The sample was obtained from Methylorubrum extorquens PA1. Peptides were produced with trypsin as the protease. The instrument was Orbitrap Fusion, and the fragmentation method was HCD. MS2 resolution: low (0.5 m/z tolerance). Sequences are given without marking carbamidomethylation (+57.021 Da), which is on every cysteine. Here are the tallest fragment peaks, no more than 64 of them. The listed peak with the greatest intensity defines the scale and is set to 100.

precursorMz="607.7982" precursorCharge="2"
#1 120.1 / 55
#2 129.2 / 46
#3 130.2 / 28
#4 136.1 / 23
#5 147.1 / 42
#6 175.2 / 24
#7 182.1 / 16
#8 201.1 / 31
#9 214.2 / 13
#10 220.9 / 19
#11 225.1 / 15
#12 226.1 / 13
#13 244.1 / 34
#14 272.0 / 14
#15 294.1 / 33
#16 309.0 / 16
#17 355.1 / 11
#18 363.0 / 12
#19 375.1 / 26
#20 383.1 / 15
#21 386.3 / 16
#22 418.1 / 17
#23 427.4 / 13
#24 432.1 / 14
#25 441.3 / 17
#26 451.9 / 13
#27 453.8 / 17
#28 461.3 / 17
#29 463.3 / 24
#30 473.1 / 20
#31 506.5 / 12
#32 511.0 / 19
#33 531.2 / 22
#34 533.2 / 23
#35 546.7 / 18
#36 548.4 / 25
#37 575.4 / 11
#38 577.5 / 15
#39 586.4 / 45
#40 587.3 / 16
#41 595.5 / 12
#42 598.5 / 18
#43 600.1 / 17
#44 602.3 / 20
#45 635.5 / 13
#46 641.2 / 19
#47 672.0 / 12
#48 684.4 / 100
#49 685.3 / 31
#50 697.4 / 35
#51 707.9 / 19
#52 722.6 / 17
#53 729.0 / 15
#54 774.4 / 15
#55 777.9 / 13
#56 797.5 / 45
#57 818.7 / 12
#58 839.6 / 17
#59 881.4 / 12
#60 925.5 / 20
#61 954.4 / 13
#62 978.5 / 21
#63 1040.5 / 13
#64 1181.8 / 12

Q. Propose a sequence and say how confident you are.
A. [Carbamyl]-MDKIGADFFK, high

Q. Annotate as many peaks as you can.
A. immonium F at 120.1; y1-H2O at 129.2; a1 or y1 at 147.1; y2 at 294.1; b3 at 418.1; y3 at 441.3; y8 2+ at 463.3; b4 at 531.2; b6-H2O at 641.2; y6 at 684.4; y6 13C at 685.3; b7 at 774.4; y7 at 797.5; y8 at 925.5; y9 at 1040.5

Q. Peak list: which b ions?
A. b3, b4 and b7.